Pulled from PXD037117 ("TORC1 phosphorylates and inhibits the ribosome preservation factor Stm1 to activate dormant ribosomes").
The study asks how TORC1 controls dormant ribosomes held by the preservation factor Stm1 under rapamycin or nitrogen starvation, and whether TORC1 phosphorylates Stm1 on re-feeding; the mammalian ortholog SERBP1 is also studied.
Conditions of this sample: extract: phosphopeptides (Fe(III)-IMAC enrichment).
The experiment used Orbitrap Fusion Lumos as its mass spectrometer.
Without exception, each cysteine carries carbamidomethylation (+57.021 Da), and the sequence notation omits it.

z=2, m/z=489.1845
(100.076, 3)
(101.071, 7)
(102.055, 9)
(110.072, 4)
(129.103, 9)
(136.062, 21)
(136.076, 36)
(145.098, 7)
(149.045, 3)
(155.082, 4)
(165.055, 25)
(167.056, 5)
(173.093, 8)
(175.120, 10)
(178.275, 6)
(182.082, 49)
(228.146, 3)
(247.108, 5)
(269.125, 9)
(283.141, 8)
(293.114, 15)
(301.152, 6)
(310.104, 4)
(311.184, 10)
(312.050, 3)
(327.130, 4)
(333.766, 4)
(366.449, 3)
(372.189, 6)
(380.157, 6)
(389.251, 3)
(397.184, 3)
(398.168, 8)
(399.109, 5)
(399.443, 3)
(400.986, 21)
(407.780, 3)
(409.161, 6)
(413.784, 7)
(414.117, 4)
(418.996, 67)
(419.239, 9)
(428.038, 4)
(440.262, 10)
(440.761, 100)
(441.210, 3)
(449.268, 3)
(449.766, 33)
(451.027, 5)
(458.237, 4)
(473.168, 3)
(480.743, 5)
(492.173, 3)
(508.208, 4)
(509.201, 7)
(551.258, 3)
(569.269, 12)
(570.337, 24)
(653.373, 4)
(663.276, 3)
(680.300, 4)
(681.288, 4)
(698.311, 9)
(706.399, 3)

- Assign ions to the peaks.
  Imm-Q = 101.071, Imm-E = 102.055, Imm-Y = 136.076, a2 = 145.098, b2-H2O = 155.082, b2 = 173.093, y1 = 182.082, b3-H2O = 283.141, y2-H2O = 293.114, b3 = 301.152, b4 = 372.189, b5-H3PO4 = 441.210, y4-H3PO4 = 508.208, b6-H3PO4 = 569.269, b7-H3PO4 = 698.311

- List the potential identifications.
  ATQAS[Phospho]QEY, probability 99%

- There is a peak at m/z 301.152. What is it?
  The signal at m/z 301.152 is annotated b3: the first 3 residues (ATQ), charge 1+.

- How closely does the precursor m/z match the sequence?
  The expected m/z is 489.1842, making the error +0.6 ppm.